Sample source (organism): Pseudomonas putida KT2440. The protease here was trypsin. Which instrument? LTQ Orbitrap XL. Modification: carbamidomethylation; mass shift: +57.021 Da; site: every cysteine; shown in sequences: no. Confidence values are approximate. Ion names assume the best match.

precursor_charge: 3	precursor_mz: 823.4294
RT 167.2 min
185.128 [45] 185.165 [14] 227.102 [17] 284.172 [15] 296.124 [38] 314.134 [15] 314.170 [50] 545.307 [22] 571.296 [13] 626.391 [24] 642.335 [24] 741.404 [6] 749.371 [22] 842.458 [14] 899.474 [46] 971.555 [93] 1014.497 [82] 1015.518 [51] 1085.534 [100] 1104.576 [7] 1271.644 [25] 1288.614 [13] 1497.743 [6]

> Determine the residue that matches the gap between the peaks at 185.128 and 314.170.
Observed difference: 129.042. Matching residue: glutamate (E). Residue mass: 129.043.

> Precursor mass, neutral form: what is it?
Neutral mass: 2467.266 Da; formula: (m/z − 1.00728) × 3.

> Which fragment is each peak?
185.128 = b(2), 227.102 = internal-PE, 284.172 = y(2), 296.124 = internal-PES-H2O, 314.134 = internal-PES, 314.170 = b(3), 571.296 = y(4), 626.391 = b(6), 642.335 = y(5), 741.404 = y(6), 749.371 = y(14)++, 842.458 = y(7), 899.474 = y(8), 971.555 = b(9), 1014.497 = y(9), 1085.534 = y(10), 1271.644 = y(12), 1497.743 = y(14)

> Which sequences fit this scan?
* AIEIKAPTFPESVADGTVATWHK [99%]

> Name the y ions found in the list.
y2, y4, y5, y6, y7, y8, y9, y10, y12 and y14.

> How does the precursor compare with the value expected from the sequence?
The expected m/z is 823.4322, making the error -3.4 ppm.